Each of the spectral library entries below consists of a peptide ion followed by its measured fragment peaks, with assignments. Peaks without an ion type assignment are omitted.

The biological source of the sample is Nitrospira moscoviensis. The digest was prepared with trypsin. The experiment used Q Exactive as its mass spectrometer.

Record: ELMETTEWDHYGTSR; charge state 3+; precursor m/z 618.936
m/z 136.0754 I 0.37 imm(Y)
m/z 159.0905 I 0.16 imm(W)
m/z 175.1181 I 0.29 y1
m/z 215.1380 I 1.00 a2
m/z 225.1224 I 0.16 b2-H2O
m/z 243.1327 I 0.16 b2
m/z 356.1637 I 0.21 b3-H2O
m/z 360.6723 I 0.17 y6(2+)
m/z 420.2198 I 0.39 y4
m/z 502.7110 I 0.11 y8-NH3(2+)
m/z 511.2279 I 0.22 y8(2+)
m/z 583.2809 I 0.38 y5
m/z 626.2701 I 0.18 y10(2+)
m/z 676.7986 I 0.11 y11(2+)
m/z 720.3365 I 0.56 y6
m/z 835.3629 I 0.30 y7
m/z 1021.4344 I 0.33 y8
m/z 1150.4839 I 0.11 y9
Match confidence: confident